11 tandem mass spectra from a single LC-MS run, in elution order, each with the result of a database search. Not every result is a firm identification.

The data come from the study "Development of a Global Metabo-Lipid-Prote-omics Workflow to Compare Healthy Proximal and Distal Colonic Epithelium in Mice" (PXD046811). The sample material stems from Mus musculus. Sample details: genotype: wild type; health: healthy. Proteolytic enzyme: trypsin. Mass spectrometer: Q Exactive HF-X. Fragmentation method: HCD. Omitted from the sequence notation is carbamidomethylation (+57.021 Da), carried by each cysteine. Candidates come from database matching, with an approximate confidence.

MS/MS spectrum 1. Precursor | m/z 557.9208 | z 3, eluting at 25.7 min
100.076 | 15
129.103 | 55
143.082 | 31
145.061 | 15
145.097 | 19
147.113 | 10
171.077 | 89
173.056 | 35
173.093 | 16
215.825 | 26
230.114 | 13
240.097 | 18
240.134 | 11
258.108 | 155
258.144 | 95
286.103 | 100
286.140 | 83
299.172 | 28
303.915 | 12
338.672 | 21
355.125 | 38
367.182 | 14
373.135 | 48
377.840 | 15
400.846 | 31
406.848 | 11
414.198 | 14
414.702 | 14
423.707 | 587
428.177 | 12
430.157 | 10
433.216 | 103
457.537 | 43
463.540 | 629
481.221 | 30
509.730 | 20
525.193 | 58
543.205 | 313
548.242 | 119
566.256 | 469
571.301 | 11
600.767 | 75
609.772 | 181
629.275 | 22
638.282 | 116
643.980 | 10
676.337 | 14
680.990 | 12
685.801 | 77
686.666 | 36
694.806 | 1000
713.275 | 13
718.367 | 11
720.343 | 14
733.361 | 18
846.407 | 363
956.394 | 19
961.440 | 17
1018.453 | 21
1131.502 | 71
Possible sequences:
1) (+42.01)-VAEAPSGGTEPGSEGER (0.45)
2) another sequence or form (0.55)
Measured neutral mass: 1670.741 Da
Fragment matches: 481.221 is y9 2+, 1018.453 is y10, 509.730 is y10 2+, 961.440 is y9

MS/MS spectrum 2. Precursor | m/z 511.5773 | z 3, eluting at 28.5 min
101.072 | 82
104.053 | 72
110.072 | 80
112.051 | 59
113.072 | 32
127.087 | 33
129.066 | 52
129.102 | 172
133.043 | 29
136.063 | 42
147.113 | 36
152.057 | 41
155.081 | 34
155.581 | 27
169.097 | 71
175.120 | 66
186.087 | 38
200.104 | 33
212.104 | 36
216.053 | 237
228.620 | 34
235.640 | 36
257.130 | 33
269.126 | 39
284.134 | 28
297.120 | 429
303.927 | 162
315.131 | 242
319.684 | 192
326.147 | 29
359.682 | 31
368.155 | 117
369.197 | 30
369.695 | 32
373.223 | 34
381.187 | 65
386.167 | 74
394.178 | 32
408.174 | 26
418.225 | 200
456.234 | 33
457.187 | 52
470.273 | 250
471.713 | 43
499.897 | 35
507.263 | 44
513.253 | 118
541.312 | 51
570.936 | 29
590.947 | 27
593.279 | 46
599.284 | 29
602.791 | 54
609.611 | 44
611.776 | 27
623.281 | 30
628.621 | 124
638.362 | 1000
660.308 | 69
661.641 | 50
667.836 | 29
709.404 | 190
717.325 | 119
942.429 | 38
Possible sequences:
1) VNDSERNPNLSCK (0.90)
Formula: C60H101N21O24S
Error: +3.4 ppm
Share of listed intensity explained: 10%
Backbone bonds with an ion: 7 of 12
Protein match: Zinc finger TRAF-type-containing protein 1 (Zftraf1, P0DW87)
Measured neutral mass: 1531.710 Da
Residues whose order the peaks leave open: S4-N7, P8-N9, S11-C12
Fragment matches: 129.102 is y1-H2O, 717.325 is y12 2+, 660.308 is y11 2+, 602.791 is y10 2+, 507.263 is y4, 147.113 is y1, 394.178 is y3, 359.682 is y6 2+, 133.043 is immonium C(cam)
Probably mixed in: EGQAPAPPTR (2+), giving 175.120 is y1, 315.131 is b3, 373.223 is y3, 386.167 is b4, 470.273 is y4, 541.312 is y5, 638.362 is y6, 709.404 is y7

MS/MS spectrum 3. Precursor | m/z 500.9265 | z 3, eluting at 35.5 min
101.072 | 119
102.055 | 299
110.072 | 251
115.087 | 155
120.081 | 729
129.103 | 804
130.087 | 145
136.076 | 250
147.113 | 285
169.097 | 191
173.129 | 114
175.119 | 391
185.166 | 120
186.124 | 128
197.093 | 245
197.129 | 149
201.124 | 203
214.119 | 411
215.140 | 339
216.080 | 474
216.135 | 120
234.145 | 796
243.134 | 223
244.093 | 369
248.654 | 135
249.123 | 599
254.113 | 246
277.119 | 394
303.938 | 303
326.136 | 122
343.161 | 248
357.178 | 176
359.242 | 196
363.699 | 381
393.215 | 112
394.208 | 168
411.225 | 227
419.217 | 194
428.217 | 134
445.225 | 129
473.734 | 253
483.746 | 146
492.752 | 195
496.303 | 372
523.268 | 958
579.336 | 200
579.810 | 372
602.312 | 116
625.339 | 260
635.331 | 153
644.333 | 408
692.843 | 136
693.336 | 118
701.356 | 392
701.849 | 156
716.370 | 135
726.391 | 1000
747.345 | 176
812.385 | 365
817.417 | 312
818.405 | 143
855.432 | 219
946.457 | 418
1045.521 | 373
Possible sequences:
1) VNEIVETNRPDSK (0.99)
Formula: C62H105N19O24
Error: -0.2 ppm
Share of listed intensity explained: 42%
Backbone bonds with an ion: 9 of 12
Protein match: 26S proteasome non-ATPase regulatory subunit 6 (Psmd6, Q99JI4)
Measured neutral mass: 1499.758 Da
Residues whose order the peaks leave open: N8-D11
Fragment matches: 523.268 is y9 2+, 129.103 is y1-H2O, 234.145 is y2, 946.457 is y8, 214.119 is b2, 644.333 is y11 2+, 701.356 is y12 2+, 1045.521 is y9, 579.810 is y10 2+, 817.417 is y7, 102.055 is immonium E, 147.113 is y1, 473.734 is y8 2+, 343.161 is b3, 197.093 is b2-NH3, 357.178 is int NEI, 635.331 is y11-H2O 2+, 130.087 is y1-NH3, 692.843 is y12-NH3 2+, 716.370 is y6, 428.217 is y4-H2O, 186.124 is a2, 326.136 is b3-NH3, 216.135 is y2-H2O
Probably mixed in: FETEHALR (2+), giving 175.119 is y1, 277.119 is b2, 359.242 is y3, 496.303 is y4, 625.339 is y5, 726.391 is y6, 855.432 is y7

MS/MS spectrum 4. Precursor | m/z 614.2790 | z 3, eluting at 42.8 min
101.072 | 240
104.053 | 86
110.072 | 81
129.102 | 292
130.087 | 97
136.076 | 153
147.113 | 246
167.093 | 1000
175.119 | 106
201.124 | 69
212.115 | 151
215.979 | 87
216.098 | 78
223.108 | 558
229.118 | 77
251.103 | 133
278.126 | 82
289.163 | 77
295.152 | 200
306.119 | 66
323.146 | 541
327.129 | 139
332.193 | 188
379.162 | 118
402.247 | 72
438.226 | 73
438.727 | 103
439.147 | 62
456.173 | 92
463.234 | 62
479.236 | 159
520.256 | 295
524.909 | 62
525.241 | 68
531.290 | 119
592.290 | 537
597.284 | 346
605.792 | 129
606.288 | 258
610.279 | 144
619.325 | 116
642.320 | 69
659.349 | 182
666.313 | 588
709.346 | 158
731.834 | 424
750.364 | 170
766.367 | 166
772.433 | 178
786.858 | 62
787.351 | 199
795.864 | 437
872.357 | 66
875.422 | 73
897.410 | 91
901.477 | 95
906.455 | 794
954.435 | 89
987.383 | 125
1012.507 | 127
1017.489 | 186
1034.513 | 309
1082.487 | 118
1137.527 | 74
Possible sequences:
1) SYQMPVRDEESESQR (0.90)
Formula: C74H117N23O30S
Error: +5.1 ppm
Share of listed intensity explained: 27%
Backbone bonds with an ion: 5 of 14
Protein match: Protein phosphatase 1 regulatory subunit 12C (Ppp1r12c, Q3UMT1)
Measured neutral mass: 1839.815 Da
Residues whose order the peaks leave open: S1-Y2, P5-E10, S11-Q14
Fragment matches: 666.313 is y11 2+, 223.108 is a2, 795.864 is y13 2+, 731.834 is y12 2+, 606.288 is y5, 101.072 is immonium Q, 787.351 is y13-NH3 2+, 136.076 is immonium Y, 251.103 is b2, 379.162 is b3, 175.119 is y1, 104.053 is immonium M, 786.858 is y13-H2O 2+

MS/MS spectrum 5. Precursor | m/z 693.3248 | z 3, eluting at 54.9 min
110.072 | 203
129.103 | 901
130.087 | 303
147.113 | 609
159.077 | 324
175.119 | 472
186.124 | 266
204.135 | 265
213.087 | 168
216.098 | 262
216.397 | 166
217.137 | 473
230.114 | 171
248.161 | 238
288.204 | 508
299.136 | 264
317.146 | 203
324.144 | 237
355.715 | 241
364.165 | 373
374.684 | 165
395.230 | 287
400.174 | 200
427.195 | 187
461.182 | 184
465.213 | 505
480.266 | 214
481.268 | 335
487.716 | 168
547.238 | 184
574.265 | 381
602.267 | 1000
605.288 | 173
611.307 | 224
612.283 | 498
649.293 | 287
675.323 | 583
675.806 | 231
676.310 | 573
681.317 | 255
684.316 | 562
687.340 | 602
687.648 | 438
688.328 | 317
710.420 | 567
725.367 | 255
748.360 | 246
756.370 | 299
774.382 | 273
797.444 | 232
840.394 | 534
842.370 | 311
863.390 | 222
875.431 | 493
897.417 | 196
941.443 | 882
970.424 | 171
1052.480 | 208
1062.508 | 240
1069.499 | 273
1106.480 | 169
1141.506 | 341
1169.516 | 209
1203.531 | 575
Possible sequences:
1) KGCDLISTPDQDHTDFTK (0.99)
Formula: C87H136N24O33S
Error: +5.0 ppm
Share of listed intensity explained: 38%
Backbone bonds with an ion: 12 of 17
Protein match: Thiamine pyrophosphokinase 1 (Tpk1, Q9R0M5)
Measured neutral mass: 2076.953 Da
Residues whose order the peaks leave open: K1-G2, C3-D4, I6-S7, D10-Q11, T14-D15
Fragment matches: 602.267 is y10 2+, 129.103 is y1-H2O, 147.113 is y1, 1203.531 is y10, 875.431 is b8, 687.648 is precursor-NH3 3+, 574.265 is b5, 842.370 is b15 2+, 130.087 is y1-NH3, 756.370 is b7-H2O, 395.230 is y3, 1069.499 is b10-H2O, 774.382 is b7, 186.124 is b2, 748.360 is y6, 248.161 is y2, 611.307 is y5, 863.390 is y7, 110.072 is immonium H, 461.182 is b4, 1106.480 is y9, 487.716 is y8-NH3 2+, 374.684 is y6 2+
Probably mixed in: TGGTQTDLFTCGK (2+), giving 159.077 is b2, 204.135 is y2, 216.098 is b3, 317.146 is b4, 364.165 is y3, 465.213 is y4, 612.283 is y5, 725.367 is y6, 840.394 is y7, 941.443 is y8

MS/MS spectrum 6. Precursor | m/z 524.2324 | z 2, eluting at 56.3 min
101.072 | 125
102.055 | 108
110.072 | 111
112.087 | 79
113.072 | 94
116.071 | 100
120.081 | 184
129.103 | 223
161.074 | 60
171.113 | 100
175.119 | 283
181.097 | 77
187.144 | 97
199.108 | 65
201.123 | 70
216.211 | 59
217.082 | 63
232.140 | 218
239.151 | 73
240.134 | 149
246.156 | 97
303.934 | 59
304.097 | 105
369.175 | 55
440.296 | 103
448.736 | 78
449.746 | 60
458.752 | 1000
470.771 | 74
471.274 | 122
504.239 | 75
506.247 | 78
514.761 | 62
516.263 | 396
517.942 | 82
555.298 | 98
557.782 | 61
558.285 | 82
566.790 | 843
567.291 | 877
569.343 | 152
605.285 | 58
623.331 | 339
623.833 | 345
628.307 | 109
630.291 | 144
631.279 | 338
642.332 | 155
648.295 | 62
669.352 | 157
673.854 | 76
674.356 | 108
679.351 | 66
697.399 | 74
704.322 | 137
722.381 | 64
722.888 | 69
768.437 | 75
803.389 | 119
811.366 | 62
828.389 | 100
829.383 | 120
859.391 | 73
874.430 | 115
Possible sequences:
1) GMDLGMMHR (0.90)
Formula: C41H70N14O12S3
Error: +4.1 ppm
Share of listed intensity explained: 11%
Backbone bonds with an ion: 4 of 8
Protein match: Translation initiation factor IF-3, mitochondrial (Mtif3, Q9CZD5)
Measured neutral mass: 1046.450 Da
Residues whose order the peaks leave open: G1-M2, G5-H8
Fragment matches: 631.279 is y5, 175.119 is y1, 110.072 is immonium H, 304.097 is b3, 112.087 is immonium R-NH3, 859.391 is y7, 161.074 is a2

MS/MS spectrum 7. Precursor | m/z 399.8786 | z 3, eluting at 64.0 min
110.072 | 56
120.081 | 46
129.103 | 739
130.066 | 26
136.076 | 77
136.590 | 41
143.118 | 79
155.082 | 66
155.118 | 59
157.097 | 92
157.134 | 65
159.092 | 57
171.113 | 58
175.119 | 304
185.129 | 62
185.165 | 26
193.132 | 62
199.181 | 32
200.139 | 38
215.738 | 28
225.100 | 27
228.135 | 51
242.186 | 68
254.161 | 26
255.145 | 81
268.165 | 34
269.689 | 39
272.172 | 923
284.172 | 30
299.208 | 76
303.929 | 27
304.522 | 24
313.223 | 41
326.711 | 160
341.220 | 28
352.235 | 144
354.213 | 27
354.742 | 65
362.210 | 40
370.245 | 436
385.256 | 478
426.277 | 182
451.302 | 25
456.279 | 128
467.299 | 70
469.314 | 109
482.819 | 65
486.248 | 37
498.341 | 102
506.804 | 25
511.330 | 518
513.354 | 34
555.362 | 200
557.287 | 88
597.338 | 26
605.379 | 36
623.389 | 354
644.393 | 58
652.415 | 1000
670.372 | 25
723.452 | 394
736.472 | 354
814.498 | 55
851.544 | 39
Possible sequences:
1) QAAAWLAAMHK (0.70)
2) another sequence or form (0.30)
Measured neutral mass: 1196.614 Da
Fragment matches: 129.103 is y1-H2O, 557.287 is y5, 159.092 is immonium W, 110.072 is immonium H, 486.248 is y4, 284.172 is y2, 670.372 is y6

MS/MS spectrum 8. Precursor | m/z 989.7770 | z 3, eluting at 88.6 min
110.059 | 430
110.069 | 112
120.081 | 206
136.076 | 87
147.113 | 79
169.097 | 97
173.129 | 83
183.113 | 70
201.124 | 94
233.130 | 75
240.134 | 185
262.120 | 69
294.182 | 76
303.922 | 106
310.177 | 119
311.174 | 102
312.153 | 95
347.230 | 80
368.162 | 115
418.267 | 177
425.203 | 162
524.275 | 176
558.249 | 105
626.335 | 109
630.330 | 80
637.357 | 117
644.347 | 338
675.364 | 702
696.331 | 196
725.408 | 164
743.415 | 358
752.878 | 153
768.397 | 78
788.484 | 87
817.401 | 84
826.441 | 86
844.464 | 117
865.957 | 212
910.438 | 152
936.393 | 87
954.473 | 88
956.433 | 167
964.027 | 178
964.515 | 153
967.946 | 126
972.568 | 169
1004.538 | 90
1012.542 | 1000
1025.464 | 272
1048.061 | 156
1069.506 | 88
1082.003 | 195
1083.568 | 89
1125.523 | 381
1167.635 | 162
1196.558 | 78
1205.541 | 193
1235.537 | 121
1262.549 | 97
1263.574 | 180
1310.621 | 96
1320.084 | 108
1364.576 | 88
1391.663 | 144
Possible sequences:
1) LSENNCSLDDWEIGAGHLSSSAFNSEK (0.99)
Formula: C124H187N35O48S
Error: +3.5 ppm
Share of listed intensity explained: 31%
Backbone bonds with an ion: 15 of 26
Protein match: LIM domain and actin-binding protein 1 (Lima1, Q9ERG0)
Measured neutral mass: 2966.309 Da
Residues whose order the peaks leave open: L1-S2, E3-N4, G14-A15, G16-H17, S19-E26
Fragment matches: 1125.523 is y21 2+, 1025.464 is y19 2+, 120.081 is immonium F, 696.331 is y14 2+, 1082.003 is y20 2+, 1205.541 is y22 2+, 1263.574 is y12, 956.433 is y9, 752.878 is y15 2+, 910.438 is y17 2+, 1391.663 is y14, 967.946 is y18 2+, 110.069 is immonium H, 558.249 is b5, 1262.549 is y23 2+, 312.153 is b3-H2O, 201.124 is b2, 1069.506 is y10, 817.401 is y16 2+, 173.129 is a2, 147.113 is y1, 183.113 is b2-H2O

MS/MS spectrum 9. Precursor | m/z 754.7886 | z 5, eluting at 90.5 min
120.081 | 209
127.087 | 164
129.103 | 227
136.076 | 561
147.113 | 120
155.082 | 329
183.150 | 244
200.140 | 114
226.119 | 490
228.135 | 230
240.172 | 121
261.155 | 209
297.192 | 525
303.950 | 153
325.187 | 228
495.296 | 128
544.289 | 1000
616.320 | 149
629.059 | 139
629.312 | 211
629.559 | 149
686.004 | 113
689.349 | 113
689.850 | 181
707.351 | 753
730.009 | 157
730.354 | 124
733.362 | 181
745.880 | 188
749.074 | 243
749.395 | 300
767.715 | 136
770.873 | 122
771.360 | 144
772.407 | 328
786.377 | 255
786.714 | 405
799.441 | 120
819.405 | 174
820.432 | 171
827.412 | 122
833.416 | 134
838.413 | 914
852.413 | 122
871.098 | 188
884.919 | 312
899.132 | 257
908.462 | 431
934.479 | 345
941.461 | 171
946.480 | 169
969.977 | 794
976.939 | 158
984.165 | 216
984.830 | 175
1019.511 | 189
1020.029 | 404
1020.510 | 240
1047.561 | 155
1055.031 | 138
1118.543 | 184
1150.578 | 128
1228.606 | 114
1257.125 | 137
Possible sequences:
1) VPLKHEYIENVGQCHNHMIGVGPILNIYPWNK (0.90)
Formula: C172H261N47O45S2
Error: +1.2 ppm
Share of listed intensity explained: 41%
Backbone bonds with an ion: 12 of 31
Protein match: Trimethyllysine dioxygenase, mitochondrial (Tmlhe, Q91ZE0)
Measured neutral mass: 3768.907 Da
Residues whose order the peaks leave open: V1-H17, M18-I19, P23-I24, P29-W30
Fragment matches: 544.289 is y4, 838.413 is b22 3+, 707.351 is y5, 136.076 is immonium Y, 908.462 is b24 3+, 786.714 is b20 3+ 13C, 934.479 is y7, 786.377 is b20 3+, 129.103 is y1-H2O, 984.165 is b26 3+, 261.155 is y2, 745.880 is b13-NH3 2+, 819.405 is b21 3+, 820.432 is y6, 1047.561 is y8, 1257.125 is b22 2+, 1150.578 is b19 2+, 147.113 is y1, 1228.606 is b21 2+, 686.004 is b17 3+
Probably mixed in: GPAVGIDLGTTYSCVGVFQHGK (3+), giving 155.082 is b2, 226.119 is b3, 325.187 is b4, 495.296 is b6, 616.320 is y5, 772.407 is y7, 1118.543 is y10

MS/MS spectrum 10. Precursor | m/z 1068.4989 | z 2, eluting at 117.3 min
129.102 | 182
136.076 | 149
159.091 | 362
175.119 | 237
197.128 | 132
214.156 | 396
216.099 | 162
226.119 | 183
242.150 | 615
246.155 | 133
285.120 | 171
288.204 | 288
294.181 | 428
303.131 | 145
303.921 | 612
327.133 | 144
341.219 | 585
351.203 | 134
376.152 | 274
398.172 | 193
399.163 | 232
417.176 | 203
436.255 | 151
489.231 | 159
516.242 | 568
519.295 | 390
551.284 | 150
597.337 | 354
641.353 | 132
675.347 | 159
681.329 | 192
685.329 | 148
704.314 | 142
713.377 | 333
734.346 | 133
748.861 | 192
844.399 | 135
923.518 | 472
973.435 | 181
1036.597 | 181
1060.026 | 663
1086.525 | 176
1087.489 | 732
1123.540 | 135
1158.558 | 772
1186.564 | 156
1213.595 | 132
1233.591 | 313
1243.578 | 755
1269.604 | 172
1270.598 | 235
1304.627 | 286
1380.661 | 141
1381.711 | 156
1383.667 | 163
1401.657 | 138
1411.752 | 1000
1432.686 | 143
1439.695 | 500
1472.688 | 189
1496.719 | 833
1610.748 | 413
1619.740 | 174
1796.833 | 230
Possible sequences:
1) AMMQELQAFLESCPPDLR (0.90)
Formula: C91H146N24O29S3
Error: -0.8 ppm
Share of listed intensity explained: 12%
Backbone bonds with an ion: 9 of 17
Protein match: AP-1 complex subunit gamma-like 2 (Ap1g2, O88512)
Measured neutral mass: 2134.983 Da
Residues whose order the peaks leave open: A1-L6, S12-C13, P14-D16
Fragment matches: 597.337 is y5, 1233.591 is y10, 288.204 is y2, 1304.627 is y11, 175.119 is y1, 973.435 is y8, 1086.525 is y9, 1432.686 is y12, 704.314 is b6, 844.399 is y7

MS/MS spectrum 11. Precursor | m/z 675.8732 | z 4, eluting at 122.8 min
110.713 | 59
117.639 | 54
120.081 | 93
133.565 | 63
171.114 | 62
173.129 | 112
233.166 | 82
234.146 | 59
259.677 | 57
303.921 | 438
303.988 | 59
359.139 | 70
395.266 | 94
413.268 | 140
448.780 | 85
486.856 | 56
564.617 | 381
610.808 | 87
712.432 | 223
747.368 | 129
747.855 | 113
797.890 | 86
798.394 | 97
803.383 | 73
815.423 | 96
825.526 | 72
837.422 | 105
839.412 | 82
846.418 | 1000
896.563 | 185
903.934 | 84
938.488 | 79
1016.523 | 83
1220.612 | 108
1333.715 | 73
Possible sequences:
1) QFLLPLLAIPTCIGFGIHQDKYR (0.90)
Formula: C127H198N32O31S
Error: +0.6 ppm
Share of listed intensity explained: 64%
Backbone bonds with an ion: 10 of 22
Protein match: Serine/threonine-protein kinase VRK3 (Vrk3, Q8K3G5)
Measured neutral mass: 2699.464 Da
Residues whose order the peaks leave open: Q1-L6, G14-F15, G16-I17, H18-R23
Fragment matches: 846.418 is y6, 564.617 is y14 3+, 712.432 is b6, 896.563 is b8, 747.368 is y12 2+, 1220.612 is y10, 837.422 is y14-H2O 2+, 798.394 is y13 2+ 13C, 395.266 is int PLLA, 120.081 is immonium F, 610.808 is y10 2+, 797.890 is y13 2+, 1016.523 is y8, 938.488 is y16 2+, 1333.715 is y11, 825.526 is b7, 359.139 is int PTC, 171.114 is int IG